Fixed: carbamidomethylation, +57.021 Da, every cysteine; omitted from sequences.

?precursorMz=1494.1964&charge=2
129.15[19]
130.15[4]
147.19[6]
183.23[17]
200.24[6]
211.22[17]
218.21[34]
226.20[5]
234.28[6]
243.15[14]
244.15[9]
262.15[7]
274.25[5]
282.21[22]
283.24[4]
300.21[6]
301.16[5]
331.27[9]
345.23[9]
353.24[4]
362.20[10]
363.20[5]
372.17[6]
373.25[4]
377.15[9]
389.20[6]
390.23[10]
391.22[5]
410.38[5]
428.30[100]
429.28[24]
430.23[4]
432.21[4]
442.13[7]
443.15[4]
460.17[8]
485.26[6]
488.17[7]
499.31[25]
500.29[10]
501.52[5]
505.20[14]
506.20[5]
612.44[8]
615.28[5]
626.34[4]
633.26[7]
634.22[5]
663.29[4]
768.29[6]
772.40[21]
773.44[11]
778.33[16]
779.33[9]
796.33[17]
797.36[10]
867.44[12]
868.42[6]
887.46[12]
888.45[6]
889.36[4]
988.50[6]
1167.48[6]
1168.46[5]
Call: GANFDKYAGQDIVSNASCTTN[Deamidated]CLAPLAK
Probability correct: 95%
Competing matches: none
Modified residues: deamidation on N21; Monoisotopic mass: 2986.3801 Da; Explained intensity: 69%; Cleavages seen: 16 of 27; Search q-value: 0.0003
Peak assignments:
129.15[19] (b2 or y1-18)
130.15[4] (n/a)
147.19[6] (y1)
183.23[17] (n/a)
200.24[6] (y2-18)
211.22[17] (n/a)
218.21[34] (y2)
226.20[5] (b3-17)
234.28[6] (n/a)
243.15[14] (b3)
244.15[9] (n/a)
262.15[7] (n/a)
274.25[5] (n/a)
282.21[22] (n/a)
283.24[4] (n/a)
300.21[6] (n/a)
301.16[5] (n/a)
331.27[9] (y3)
345.23[9] (n/a)
353.24[4] (n/a)
362.20[10] (a4)
363.20[5] (n/a)
372.17[6] (b4-18)
373.25[4] (n/a)
377.15[9] (n/a)
389.20[6] (n/a)
390.23[10] (b4)
391.22[5] (n/a)
410.38[5] (y4-18)
428.30[100] (y4)
429.28[24] (y4 iso1)
430.23[4] (n/a)
432.21[4] (n/a)
442.13[7] (n/a)
443.15[4] (n/a)
460.17[8] (n/a)
485.26[6] (n/a)
488.17[7] (b5-17)
499.31[25] (y5)
500.29[10] (y5 iso1)
501.52[5] (n/a)
505.20[14] (b5)
506.20[5] (b5 iso1)
612.44[8] (y6)
615.28[5] (b6-18)
626.34[4] (n/a)
633.26[7] (b6)
634.22[5] (n/a)
663.29[4] (n/a)
768.29[6] (a7)
772.40[21] (y7)
773.44[11] (y7 iso1)
778.33[16] (b7-18)
779.33[9] (n/a)
796.33[17] (b7)
797.36[10] (b7 iso1)
867.44[12] (b8)
868.42[6] (b8 iso1)
887.46[12] (y8)
888.45[6] (y8 iso1)
889.36[4] (n/a)
988.50[6] (y9)
1167.48[6] (b11)
1168.46[5] (b11 iso1)

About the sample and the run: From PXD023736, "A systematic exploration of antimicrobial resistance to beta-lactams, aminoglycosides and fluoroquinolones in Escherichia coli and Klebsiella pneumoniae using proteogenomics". This sample is of Escherichia coli origin. The proteins were cleaved with trypsin. Measured on Orbitrap Fusion Lumos (HCD). Low-resolution MS/MS; allow 0.5 m/z on fragment masses.